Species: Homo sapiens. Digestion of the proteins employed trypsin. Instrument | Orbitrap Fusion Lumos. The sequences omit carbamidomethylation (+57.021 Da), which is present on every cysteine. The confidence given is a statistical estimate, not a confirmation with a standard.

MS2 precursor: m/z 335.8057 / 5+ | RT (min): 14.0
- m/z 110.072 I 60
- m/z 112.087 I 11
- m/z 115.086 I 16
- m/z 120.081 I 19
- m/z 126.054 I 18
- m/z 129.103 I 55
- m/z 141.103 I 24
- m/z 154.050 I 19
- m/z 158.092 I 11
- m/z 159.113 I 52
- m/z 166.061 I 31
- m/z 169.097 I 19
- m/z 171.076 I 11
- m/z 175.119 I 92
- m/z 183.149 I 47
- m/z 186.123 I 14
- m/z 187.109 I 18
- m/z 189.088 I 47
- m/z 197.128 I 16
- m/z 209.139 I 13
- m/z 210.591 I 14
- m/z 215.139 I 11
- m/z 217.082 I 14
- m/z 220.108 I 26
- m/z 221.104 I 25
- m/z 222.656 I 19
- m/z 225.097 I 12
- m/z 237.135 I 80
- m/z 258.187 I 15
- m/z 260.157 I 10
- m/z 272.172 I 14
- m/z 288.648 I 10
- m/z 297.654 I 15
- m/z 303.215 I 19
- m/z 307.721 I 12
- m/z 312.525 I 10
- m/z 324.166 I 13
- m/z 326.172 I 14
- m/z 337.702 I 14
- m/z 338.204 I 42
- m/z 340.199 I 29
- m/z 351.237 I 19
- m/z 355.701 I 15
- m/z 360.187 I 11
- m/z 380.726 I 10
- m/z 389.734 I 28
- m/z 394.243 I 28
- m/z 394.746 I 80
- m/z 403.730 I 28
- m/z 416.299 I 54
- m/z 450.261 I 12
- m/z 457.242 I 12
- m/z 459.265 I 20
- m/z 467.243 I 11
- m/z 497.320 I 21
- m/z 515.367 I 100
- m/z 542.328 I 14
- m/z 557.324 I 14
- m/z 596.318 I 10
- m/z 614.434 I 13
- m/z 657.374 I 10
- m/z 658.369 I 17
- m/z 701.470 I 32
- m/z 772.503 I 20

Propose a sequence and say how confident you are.
VHSSGKPIPASVVLKR (secure)

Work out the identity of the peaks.
515.367 (y4), 175.119 (y1), 237.135 (b2), 110.072 (imm(H)), 416.299 (y3), 701.470 (y6), 403.730 (b8++), 772.503 (y7), 303.215 (y2), 351.237 (y6++), 258.187 (y4++), 614.434 (y5), 209.139 (a2), 324.166 (b3), 307.721 (y5++), 158.092 (y1-NH3), 112.087 (imm(R-NH3)), 360.187 (internal SSGK), 596.318 (b6)